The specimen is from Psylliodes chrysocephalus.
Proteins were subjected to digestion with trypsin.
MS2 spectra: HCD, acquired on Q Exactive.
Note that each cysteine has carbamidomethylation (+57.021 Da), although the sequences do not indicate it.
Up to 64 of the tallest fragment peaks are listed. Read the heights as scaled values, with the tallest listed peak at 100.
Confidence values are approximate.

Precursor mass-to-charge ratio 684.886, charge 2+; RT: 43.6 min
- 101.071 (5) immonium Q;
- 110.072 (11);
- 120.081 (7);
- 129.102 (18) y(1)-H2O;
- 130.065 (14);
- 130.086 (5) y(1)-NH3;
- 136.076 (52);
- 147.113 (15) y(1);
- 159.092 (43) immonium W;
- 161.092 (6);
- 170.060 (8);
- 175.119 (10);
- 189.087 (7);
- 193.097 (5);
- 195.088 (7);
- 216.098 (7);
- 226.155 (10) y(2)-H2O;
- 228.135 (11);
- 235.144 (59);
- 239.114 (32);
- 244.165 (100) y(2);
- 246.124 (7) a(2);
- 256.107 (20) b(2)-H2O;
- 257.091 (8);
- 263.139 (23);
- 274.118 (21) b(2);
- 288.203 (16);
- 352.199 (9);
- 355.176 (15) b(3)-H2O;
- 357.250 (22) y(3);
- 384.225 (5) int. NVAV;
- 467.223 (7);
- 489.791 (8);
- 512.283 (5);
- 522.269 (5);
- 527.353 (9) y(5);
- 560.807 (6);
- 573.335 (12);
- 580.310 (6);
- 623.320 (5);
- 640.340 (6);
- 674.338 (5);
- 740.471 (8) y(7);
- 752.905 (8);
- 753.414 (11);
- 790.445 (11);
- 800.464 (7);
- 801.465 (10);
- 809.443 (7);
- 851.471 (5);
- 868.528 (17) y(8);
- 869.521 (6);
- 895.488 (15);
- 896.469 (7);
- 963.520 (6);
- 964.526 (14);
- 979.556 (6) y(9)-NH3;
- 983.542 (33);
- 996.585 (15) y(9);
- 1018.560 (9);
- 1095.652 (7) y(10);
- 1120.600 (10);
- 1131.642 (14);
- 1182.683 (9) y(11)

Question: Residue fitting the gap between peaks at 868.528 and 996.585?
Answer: The distance between the peaks is 128.057, which fits the residue mass of glutamine (Q), 128.059.

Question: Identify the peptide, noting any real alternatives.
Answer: WSVQQNVAVIPK
Estimated probability: 0.99
Other contenders: n/a

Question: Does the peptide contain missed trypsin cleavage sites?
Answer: Missed cleavages: none.

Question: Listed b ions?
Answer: b2.